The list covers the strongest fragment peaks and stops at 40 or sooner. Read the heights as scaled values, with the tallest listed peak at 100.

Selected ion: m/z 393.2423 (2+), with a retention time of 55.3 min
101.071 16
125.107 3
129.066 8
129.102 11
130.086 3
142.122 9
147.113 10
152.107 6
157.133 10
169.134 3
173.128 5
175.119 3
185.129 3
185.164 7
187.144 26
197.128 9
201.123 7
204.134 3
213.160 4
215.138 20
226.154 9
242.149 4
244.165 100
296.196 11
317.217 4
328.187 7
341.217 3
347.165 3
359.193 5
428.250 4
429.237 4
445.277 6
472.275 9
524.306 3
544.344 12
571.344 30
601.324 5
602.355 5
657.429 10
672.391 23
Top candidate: LTVIDPK 0.99
Monoisotopic mass: 784.4695 Da
Error: +0.8 ppm
Intensity explained: 71%
Stretches of unproven order: none
Peak identities:
147.11 → y1
244.17 → y2
359.19 → y3
472.28 → y4
571.34 → y5
672.39 → y6
215.14 → b2
129.10 → y1-H2O
130.09 → y1-NH3
226.15 → y2-H2O
328.19 → y6-NH3++
197.13 → b2-H2O
296.20 → b3-H2O
524.31 → b5-H2O
187.14 → a2
173.13 → int(TV-CO)
185.16 → int(VI-CO)
201.12 → int(TV)
213.16 → int(VI)
429.24 → int(TVID)

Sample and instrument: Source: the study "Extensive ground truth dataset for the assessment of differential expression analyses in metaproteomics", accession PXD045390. Peptides were produced with trypsin as the protease. Mass spectrometer Orbitrap Exploris 480, fragmentation HCD.